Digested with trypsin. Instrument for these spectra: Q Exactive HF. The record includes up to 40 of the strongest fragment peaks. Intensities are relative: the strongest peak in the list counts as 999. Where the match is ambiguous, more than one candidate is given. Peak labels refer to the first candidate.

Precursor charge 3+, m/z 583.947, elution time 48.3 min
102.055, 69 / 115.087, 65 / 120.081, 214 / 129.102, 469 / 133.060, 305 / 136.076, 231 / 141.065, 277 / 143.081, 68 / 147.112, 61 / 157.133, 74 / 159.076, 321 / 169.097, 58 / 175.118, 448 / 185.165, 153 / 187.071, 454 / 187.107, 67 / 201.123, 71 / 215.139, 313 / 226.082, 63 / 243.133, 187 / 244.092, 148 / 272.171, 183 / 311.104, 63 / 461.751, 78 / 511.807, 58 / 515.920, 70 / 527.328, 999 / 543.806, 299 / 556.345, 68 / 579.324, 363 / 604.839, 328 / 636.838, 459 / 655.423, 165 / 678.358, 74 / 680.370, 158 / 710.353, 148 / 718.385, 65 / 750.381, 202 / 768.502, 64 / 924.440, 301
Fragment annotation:
y1 +R	175.118
y5	527.328
y6 +K	655.423
y7 +L	768.502
y10++ +GNM[+15.9949]	543.806
y11++ +A	579.324
y12++ +D	636.838
y13++ +M[+15.9949]	710.353
b2 +GE	187.071
b3 +G	244.092
y10-CH4SO++	511.807
y12-CH4SO++	604.839
y13-CH4SO++	678.358
b3-H2O	226.082
a2	159.076
internal PA	169.097
immonium E	102.055
Possible sequences: {"GEGSM[+15.9949]DAGNM[+15.9949]LKPALAR": "99%"}
Molecular formula: C70H120N22O26S2 | Bonds covered: 10 of 16 | Measured neutral mass: 1748.819 Da | Order taken from the database: G1-E2, G8-M10, P13-A16